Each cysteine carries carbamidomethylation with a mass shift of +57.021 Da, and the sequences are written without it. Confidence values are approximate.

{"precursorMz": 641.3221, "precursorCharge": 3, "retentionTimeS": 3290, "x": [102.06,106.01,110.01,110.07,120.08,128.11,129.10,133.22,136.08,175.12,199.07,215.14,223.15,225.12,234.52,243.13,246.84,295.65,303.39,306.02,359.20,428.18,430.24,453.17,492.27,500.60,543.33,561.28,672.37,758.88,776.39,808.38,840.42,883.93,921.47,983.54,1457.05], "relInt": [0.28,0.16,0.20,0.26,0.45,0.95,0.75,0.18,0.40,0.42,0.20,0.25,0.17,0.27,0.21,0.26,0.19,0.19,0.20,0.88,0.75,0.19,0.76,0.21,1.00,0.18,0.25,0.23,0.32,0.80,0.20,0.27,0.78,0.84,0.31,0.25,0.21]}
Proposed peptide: ADEHILELEAEELAPSR (confidence 99%)
Elemental formula: C82H132N22O31 | Calculated mass: 1920.9429 Da | Mass error: +0.8 ppm | Explained intensity: 28% | Backbone bonds with an ion: 9 of 16 | Protein match: Exocyst complex component 3-like protein 2 (EXOC3L2, Q2M3D2) | Species: Homo sapiens | Order not shown by the fragments: A1-H4, I5-E7, E9-A10, P15-S16
What each peak is:
102.06 → immonium E
110.07 → immonium H
175.12 → y1
359.20 → y3
430.24 → y4
453.17 → b4
543.33 → y5
561.28 → b10++
672.37 → y6
808.38 → b7
921.47 → b8

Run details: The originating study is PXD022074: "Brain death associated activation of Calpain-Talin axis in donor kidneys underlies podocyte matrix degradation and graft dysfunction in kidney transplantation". The sample under study is from Homo sapiens. The study asks whether proteolytic degradation of podocyte cytoskeletal proteins in kidneys donated after brain death relates to post-transplant graft dysfunction. Pooled donor kidney biopsies from suboptimal and good outcome groups were separated by SDS-PAGE, and gel lanes were cut into slices for protein topography and migration analysis (PROTOMAP). Each pool was run in two aliquot lanes. Protein digestion was performed with trypsin. Acquired on Q Exactive HF.